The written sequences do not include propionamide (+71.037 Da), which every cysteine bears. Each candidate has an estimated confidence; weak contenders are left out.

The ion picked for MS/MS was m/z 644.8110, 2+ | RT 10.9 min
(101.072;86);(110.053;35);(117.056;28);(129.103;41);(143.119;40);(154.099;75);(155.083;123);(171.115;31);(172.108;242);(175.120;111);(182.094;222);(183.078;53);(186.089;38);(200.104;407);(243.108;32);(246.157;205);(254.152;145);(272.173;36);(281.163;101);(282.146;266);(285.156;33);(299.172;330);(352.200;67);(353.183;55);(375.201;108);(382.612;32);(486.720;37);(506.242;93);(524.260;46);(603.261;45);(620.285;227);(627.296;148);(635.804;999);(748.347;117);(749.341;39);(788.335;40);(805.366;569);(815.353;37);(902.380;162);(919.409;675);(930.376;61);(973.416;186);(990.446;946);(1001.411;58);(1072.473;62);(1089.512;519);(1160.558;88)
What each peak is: 175.12 = y1 | 246.16 = y2 | 375.20 = y3 | 506.24 = y4 | 620.29 = y5 | 748.35 = y6 | 805.37 = y7 | 919.41 = y8 | 990.45 = y9 | 1089.51 = y10 | 1160.56 = y11 | 200.10 = b2 | 299.17 = b3 | 603.26 = y5-NH3 | 788.34 = y7-NH3 | 902.38 = y8-NH3 | 973.42 = y9-NH3 | 486.72 = y9-H2O^2 | 182.09 = b2-H2O | 183.08 = b2-NH3 | 281.16 = b3-H2O | 282.15 = b3-NH3 | 352.20 = b4-H2O | 353.18 = b4-NH3 | 101.07 = a1 | 172.11 = a2 | 635.80 = prec-H2O^2 | 143.12 = int. AV-CO | 171.12 = int. AV | 186.09 = int. AN | 243.11 = int. QN | 285.16 = int. VAN
Putative peptide: QAVANGQNMEAR
How sure: 99%
Modifications: none
Elemental formula: C50H85N19O19S
Calculated mass: 1287.5990 Da
Error: +6.6 ppm

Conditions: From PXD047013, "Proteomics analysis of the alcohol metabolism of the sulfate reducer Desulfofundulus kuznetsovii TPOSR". Sample from Desulfofundulus sp. TPOSR. Sample conditions: strain: TPOSR (DSM 110707); genome: GCF_011393055.1; material: cells; treatment: lactate (20 mM) as electron donor; time: mid-exponential phase. For digestion, trypsin was used. Instrument: Orbitrap Exploris 480; fragmentation: HCD.